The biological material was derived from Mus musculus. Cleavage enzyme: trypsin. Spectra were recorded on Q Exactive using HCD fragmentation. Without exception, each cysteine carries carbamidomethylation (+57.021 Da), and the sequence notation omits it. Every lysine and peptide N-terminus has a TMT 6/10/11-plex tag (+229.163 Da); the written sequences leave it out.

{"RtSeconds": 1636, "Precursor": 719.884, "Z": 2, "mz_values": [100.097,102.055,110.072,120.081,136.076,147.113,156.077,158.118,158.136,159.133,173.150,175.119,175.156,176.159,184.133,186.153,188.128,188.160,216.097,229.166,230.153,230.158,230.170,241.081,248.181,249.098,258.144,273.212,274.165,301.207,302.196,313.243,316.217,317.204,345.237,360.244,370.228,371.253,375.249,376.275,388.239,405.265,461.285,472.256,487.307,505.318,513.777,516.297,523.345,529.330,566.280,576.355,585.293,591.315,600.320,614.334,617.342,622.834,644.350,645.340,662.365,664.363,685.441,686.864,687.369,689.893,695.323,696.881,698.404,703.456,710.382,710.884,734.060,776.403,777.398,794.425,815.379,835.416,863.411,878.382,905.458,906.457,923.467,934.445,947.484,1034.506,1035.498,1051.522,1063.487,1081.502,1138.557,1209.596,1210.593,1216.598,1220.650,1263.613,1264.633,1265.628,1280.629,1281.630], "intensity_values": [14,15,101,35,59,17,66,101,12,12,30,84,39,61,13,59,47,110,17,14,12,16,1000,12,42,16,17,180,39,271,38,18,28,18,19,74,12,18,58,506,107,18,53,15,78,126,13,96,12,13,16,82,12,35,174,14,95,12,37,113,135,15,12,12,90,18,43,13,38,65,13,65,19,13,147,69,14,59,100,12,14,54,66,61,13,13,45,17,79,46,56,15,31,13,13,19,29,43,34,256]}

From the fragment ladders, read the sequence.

Taking the precursor at m/z 719.884 with its charge of 2+, we get a neutral mass of 1437.753 Da.

Stepping through the y ions from the C-terminus, beginning from water plus a proton (19.018):
y1 376.275: +357.257 = K(+229.16)
y2 505.318: +129.043 = E
y3 576.355: +71.037 = A
y(n) 794.425: +218.070 = a mass that would fit A + M(+15.99), or M + S
y(n) 923.467: +129.042 = E
y(n) 1051.522: +128.055 = Q
y(n) 1138.557: +87.035 = S
Delta mass, final y ion to intact peptide (MH+): 300.20 = A with the terminal +229.16

b series, read from the N-terminus, beginning at a proton (1.007):
b1 301.207: +300.200 = A with the terminal +229.16
b2 388.239: +87.032 = S
b3 516.297: +128.058 = Q
b4 645.340: +129.043 = E
b(n) 863.411: +218.071 = a mass that would fit A + M(+15.99), or M + S
b(n) 934.445: +71.034 = A
b(n) 1063.487: +129.042 = E
Beyond the last b ion, up to the whole peptide (MH+, less water): 357.26 = K(+229.16)

The steps fix ASQE{218.071}AEK, where a mass stands for residues that they leave open.

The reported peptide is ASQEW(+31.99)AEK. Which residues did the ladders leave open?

W(+31.99) weighs 218.069, for the gap of 218.071.
Its calculated mass is 1437.751 Da, and the precursor gives 1437.753.

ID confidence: good, 90%
Explained peaks:
m/z 230.170: intact tag
m/z 376.275: y1
m/z 301.207: b1
m/z 273.212: a1
m/z 777.398: y4-NH3
m/z 505.318: y2
m/z 645.340: b4
m/z 388.239: b2
m/z 863.411: b5
m/z 516.297: b3
m/z 617.342: a4
m/z 576.355: y3
m/z 1063.487: b7
m/z 487.307: y2-H2O
m/z 360.244: a2
m/z 794.425: y4
m/z 923.467: y5
m/z 934.445: b6
m/z 835.416: a5
m/z 1138.557: y7
m/z 906.457: a6
m/z 1035.498: a7
m/z 1051.522: y6
m/z 102.055: imm(E)
m/z 905.458: y5-H2O
m/z 1034.506: y6-NH3
m/z 370.228: b2-H2O